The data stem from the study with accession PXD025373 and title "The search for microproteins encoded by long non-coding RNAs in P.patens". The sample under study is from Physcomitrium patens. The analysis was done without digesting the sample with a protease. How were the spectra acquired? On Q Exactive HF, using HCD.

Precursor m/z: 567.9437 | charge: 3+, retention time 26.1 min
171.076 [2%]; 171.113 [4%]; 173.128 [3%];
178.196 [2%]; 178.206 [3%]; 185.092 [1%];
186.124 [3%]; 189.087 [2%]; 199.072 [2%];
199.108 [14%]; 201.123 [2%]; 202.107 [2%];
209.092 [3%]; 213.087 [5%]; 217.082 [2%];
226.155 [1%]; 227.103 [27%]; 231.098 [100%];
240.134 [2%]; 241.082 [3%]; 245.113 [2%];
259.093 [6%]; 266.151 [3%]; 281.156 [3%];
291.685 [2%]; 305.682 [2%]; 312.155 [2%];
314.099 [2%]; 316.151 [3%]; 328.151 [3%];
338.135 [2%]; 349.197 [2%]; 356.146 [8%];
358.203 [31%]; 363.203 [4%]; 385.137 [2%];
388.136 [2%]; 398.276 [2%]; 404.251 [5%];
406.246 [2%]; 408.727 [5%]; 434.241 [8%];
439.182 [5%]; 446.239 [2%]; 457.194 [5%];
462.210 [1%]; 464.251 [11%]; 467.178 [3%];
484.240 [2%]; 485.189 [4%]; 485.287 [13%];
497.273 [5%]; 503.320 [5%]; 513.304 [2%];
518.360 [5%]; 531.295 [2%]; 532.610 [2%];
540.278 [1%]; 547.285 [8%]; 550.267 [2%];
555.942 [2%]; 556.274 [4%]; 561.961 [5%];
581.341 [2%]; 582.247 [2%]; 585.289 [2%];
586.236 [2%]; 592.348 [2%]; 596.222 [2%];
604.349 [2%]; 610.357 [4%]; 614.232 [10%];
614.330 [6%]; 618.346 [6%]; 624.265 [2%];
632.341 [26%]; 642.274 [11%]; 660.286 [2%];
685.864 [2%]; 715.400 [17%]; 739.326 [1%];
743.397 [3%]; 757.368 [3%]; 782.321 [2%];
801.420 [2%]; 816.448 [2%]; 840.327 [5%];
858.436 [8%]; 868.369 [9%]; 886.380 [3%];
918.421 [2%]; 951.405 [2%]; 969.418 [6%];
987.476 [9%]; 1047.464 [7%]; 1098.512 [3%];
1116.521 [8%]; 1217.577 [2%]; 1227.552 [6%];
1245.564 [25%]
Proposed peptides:
  ESDAKEPETPDVGKLS, 99%
Mods: none | Elemental formula: C71H116N18O30 | Source protein: Uncharacterized protein (LOC112275912, A0A2K1IJ93) | Residues: 130-145
Labelled peaks:
189.087	a2
199.072	b2-H2O
201.123	y2-H2O
217.082	b2
312.155	internal PDV
314.099	b3-H2O
328.151	internal PET
338.135	internal EPE-H2O
349.197	y7-H2O 2+
356.146	internal EPE
358.203	y7 2+
385.137	b4-H2O
398.276	internal VGKL
404.251	y4
408.727	y8 2+
484.240	internal KEPE
497.273	internal PDVGK
503.320	y5
610.357	internal PDVGKL
618.346	y6
642.274	b6-H2O
660.286	b6
685.864	y13 2+
715.400	y7
739.326	b7-H2O
816.448	y8
868.369	b8-H2O
886.380	b8
969.418	b9-H2O
Probable co-eluting peptide: TPPPAPAPEEEEPEPD (3+, m/z 567.92): b2 199.108, y2 231.098, y4 457.194, b5 464.251, y5 586.236, b7 632.341, b9 858.436, b10 987.476, b11 1116.521, b12 1245.564